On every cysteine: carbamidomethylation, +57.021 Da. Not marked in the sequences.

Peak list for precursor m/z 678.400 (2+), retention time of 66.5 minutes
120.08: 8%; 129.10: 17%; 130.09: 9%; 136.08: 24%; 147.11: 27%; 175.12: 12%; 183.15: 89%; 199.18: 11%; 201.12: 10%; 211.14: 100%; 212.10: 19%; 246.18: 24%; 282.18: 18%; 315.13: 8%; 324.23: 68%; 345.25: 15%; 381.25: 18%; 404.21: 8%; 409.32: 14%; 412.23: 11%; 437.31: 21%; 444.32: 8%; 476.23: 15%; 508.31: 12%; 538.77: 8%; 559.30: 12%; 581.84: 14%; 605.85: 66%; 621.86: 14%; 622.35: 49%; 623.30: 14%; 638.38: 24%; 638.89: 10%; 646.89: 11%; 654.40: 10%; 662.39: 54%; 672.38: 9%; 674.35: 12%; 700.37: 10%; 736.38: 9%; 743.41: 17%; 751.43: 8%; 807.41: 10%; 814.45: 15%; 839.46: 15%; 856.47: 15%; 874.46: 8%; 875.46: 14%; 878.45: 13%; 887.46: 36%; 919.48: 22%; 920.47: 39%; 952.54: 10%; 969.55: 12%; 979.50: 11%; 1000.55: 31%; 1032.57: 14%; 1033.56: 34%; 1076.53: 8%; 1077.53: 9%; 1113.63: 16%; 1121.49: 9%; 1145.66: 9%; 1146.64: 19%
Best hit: IPLLGQE(+14.02)M(+15.99)VVVK
Reliability: strong, 85%
Monoisotopic mass: 1354.7894 Da; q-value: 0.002; Organism: Methanococcus maripaludis; Order not shown by the fragments: G5-M8
Marked peaks: {"147.11": "y1", "246.18": "y2", "345.25": "y3", "444.32": "y4", "1032.57": "y9", "1145.66": "y10", "621.86": "y11(2+)", "211.14": "b2", "324.23": "b3", "437.31": "b4", "129.10": "y1-H2O", "130.09": "y1-NH3", "183.15": "a2", "409.32": "a4", "381.25": "PLLG internal"}

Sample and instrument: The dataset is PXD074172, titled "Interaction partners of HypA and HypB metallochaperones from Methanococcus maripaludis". Organism: Methanococcus maripaludis. Sample details: material: Strep-Tactin affinity-purified protein complexes. Enzyme: trypsin. Instrument: Orbitrap Fusion Lumos.